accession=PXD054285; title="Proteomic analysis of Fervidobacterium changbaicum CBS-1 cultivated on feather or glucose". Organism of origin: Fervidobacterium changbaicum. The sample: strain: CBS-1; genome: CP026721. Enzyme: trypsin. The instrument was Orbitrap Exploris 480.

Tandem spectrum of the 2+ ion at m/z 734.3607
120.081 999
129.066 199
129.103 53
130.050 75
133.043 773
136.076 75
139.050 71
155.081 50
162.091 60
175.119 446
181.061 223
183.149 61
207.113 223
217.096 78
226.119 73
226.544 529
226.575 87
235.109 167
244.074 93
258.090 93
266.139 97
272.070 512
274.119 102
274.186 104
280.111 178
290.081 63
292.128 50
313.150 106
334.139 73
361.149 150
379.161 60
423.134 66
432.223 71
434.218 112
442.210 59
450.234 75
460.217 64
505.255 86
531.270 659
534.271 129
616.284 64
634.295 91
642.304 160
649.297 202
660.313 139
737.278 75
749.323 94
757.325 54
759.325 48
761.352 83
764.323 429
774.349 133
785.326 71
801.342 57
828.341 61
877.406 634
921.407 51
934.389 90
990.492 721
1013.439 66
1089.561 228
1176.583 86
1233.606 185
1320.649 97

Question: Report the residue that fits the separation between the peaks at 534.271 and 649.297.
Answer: Measured gap 115.026 versus residue mass 115.027: a match to aspartate (D).

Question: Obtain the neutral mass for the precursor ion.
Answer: The expression (m/z − 1.00728) × 2 evaluates to 1466.707 Da.

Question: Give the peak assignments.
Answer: 175.12 (y1 +R); 534.27 (y4 +EVM); 649.30 (y5 +D); 764.32 (y6 +D); 877.41 (y7 +I); 990.49 (y8 +L); 1089.56 (y9 +V); 1176.58 (y10 +S); 1233.61 (y11 +G); 1320.65 (y12 +S); 235.11 (b2 +FS); 292.13 (b3 +G); 379.16 (b4 +S); 217.10 (b2-18); 274.12 (b3-18); 361.15 (b4-18); 460.22 (b5-18); 207.11 (a2); 120.08 (immonium F)

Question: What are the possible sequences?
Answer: FSGSVLIDDEVMR
Confidence in the match: confident
Not ruled out: none close

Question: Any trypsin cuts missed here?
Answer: Missed cleavages: none.